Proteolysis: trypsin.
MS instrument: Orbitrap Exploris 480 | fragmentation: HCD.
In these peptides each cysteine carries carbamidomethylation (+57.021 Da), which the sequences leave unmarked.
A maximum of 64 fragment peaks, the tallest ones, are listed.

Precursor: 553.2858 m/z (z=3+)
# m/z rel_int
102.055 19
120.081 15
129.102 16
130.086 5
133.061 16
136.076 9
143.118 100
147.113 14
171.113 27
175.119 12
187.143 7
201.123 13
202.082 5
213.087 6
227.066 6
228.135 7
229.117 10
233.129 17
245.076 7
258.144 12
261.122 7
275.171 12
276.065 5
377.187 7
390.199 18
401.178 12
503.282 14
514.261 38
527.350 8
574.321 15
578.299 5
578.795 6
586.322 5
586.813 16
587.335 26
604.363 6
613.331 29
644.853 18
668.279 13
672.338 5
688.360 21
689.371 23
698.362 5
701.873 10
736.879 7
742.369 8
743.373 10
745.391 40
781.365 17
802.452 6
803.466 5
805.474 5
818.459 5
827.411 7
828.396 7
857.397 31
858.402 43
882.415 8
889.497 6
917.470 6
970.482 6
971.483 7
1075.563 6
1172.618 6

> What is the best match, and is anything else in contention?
{"RDEIVEDLNALDQK": "99%"}

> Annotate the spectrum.
147.113 is y1, 275.171 is y2, 390.199 is y3, 503.282 is y4, 574.321 is y5, 688.360 is y6, 401.178 is b3, 514.261 is b4, 613.331 is b5, 742.369 is b6, 857.397 is b7, 970.482 is b8, 129.102 is y1-H2O, 130.086 is y1-NH3, 258.144 is y2-NH3, 102.055 is immonium E, 971.483 is b8 M+1

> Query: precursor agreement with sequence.
The error is +2.2 ppm, given a calculated m/z of 553.2846.

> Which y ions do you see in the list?
y1, y2, y3, y4, y5 and y6.

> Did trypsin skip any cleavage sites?
1, located after R1.

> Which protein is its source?
Phage-related protein (RL3579, Q1MDA9, Rhizobium johnstonii), residues 235 to 248 (shared; other genes: 5).